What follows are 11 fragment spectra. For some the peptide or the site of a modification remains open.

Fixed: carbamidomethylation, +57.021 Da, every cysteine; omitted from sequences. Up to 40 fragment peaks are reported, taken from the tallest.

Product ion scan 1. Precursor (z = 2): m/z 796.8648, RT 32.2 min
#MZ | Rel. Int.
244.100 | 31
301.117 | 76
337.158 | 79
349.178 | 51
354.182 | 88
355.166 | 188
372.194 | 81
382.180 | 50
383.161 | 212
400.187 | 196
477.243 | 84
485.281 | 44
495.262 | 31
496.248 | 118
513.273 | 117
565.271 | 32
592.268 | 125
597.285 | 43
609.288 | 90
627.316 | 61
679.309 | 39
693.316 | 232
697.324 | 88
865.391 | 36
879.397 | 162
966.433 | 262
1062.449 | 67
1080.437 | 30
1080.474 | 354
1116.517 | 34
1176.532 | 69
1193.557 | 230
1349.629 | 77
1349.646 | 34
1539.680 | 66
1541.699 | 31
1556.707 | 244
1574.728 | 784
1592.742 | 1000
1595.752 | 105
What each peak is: nothing assigned
Proposed peptide: unidentified

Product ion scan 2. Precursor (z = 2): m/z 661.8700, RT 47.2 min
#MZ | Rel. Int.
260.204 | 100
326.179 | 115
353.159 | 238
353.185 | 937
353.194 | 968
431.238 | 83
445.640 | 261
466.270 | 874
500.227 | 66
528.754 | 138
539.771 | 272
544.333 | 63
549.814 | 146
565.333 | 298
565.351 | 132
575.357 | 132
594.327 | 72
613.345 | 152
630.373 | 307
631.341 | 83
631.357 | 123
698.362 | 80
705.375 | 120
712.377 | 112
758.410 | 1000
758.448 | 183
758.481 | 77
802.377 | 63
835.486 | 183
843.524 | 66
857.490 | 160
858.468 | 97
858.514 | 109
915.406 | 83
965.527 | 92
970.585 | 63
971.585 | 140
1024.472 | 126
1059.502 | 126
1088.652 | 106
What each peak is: nothing assigned
Proposed peptide: unidentified

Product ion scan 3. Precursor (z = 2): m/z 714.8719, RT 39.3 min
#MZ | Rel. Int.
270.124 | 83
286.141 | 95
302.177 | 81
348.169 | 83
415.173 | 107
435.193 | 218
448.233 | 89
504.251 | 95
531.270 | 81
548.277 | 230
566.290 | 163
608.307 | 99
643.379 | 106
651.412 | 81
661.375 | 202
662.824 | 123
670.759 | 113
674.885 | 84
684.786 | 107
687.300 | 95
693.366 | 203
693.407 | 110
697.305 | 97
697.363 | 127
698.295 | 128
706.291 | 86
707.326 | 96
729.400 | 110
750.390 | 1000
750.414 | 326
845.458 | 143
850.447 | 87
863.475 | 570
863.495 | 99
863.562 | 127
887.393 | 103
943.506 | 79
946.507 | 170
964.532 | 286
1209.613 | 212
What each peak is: 693.366 [y6], 750.390 [y7 +G], 863.475 [y8 +I], 964.532 [y9 +T], 302.177 [b3 +IST], 566.290 [b5 +YT], 845.458 [y8-H2O], 946.507 [y9-H2O], 548.277 [b5-H2O]
Proposed peptide: ISTYTIGPFQSSK
Confidence: highly likely, 90%

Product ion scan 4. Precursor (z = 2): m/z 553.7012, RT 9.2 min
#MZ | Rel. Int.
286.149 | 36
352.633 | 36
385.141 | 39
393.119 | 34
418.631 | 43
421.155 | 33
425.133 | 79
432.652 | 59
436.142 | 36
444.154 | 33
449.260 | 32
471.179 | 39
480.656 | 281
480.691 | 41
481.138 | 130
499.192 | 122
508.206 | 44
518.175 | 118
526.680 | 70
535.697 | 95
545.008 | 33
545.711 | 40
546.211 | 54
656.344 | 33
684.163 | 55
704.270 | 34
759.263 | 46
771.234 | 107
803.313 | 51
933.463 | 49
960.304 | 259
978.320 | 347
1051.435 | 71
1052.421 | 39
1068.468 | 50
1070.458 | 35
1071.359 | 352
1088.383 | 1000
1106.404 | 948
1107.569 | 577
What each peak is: nothing assigned
Proposed peptide: unassigned

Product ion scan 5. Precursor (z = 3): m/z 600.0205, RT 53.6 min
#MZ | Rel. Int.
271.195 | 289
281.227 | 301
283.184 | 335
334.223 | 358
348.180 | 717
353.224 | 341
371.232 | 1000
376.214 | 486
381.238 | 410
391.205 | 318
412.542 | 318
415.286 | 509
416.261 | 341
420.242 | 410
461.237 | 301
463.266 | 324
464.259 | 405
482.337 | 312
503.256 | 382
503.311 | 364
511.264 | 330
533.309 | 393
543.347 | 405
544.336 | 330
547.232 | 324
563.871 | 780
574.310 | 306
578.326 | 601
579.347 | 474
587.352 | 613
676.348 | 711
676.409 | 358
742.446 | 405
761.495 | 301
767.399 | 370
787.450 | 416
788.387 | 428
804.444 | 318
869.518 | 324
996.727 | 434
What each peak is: nothing assigned
Proposed peptide: none found

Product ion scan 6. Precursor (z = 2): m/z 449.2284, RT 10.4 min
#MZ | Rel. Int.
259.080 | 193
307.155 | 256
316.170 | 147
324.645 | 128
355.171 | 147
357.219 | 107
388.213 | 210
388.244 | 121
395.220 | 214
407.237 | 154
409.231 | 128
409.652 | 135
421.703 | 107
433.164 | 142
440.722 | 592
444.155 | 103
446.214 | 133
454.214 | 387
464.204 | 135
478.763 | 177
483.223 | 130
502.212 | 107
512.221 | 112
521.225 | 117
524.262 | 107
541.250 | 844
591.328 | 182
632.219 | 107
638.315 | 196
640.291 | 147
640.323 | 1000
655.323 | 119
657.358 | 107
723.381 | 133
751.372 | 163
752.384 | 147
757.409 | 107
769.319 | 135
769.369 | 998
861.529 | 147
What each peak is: 454.214 [y3 +FCK], 541.250 [y4 +S], 640.323 [y5 +V], 769.369 [y6 +E], 357.219 [b3 +KEV], 591.328 [b5 +SF], 440.722 [prec-NH3 2+]
Proposed peptide: KEVSFCK
Confidence: about even, 60%

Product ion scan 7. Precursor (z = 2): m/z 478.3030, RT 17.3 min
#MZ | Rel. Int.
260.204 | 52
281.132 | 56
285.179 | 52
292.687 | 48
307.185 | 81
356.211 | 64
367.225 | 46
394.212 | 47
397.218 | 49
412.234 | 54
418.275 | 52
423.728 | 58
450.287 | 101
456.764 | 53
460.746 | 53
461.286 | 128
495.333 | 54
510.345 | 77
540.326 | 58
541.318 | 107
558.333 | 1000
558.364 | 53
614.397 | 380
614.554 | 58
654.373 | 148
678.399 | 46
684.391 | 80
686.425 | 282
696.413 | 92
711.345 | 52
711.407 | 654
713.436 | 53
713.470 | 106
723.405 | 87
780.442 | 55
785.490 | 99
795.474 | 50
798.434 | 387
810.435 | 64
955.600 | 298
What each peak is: 558.333 [y5], 686.425 [y6 +K], 495.333 [b5], 696.413 [b7 +NS], 678.399 [b7-H2O]
Proposed peptide: VGLKPNSIK
Confidence: about even, 55%

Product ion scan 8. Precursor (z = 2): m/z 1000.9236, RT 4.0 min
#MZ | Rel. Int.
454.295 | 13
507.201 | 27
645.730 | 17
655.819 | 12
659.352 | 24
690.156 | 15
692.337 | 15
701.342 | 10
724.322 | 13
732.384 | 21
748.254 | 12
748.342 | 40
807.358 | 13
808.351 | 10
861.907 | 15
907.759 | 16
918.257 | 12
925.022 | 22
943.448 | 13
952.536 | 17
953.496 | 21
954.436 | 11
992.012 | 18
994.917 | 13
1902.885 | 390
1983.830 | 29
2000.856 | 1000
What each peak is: nothing assigned
Proposed peptide: not identified

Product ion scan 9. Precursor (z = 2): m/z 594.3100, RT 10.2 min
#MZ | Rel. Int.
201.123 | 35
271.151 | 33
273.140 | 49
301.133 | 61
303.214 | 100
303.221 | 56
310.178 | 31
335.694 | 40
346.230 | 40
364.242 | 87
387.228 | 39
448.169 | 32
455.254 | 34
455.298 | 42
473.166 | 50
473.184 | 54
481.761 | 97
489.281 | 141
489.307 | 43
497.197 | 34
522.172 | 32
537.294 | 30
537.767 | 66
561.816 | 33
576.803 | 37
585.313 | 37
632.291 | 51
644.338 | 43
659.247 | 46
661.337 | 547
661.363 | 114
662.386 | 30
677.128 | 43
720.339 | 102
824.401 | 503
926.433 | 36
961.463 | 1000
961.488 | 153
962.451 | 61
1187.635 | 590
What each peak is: nothing assigned
Proposed peptide: unassigned

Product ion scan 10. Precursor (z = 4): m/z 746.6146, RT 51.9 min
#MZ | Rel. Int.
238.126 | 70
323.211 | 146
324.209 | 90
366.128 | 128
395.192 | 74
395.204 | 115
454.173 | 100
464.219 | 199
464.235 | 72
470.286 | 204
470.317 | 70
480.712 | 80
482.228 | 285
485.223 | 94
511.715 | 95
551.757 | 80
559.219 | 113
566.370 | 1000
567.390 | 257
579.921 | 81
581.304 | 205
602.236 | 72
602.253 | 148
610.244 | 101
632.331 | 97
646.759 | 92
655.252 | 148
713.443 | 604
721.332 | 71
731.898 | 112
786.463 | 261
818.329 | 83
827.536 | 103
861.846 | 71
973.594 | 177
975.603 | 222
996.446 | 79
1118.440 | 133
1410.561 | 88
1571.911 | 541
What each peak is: nothing assigned
Proposed peptide: no reliable match

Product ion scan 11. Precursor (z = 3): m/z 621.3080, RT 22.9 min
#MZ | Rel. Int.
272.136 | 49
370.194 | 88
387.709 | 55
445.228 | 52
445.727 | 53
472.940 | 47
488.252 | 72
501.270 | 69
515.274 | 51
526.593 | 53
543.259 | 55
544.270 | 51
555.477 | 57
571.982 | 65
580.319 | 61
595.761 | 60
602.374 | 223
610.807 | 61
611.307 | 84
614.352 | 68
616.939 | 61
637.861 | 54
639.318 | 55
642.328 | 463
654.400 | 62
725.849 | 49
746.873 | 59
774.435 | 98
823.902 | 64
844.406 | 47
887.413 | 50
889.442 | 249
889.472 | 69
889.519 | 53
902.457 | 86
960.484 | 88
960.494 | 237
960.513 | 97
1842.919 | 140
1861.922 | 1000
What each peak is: nothing assigned
Proposed peptide: unidentified

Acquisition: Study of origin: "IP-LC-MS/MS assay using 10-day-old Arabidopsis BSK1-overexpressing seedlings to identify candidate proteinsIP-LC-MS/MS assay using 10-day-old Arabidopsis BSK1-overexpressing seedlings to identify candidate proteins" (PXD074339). In terms of species, the sample is from Arabidopsis thaliana. Sample conditions: material: seedlings; time: 10 days; extract: anti-GFP immunoprecipitation. Protease: trypsin. Instrument: timsTOF Pro (fragmentation by CID).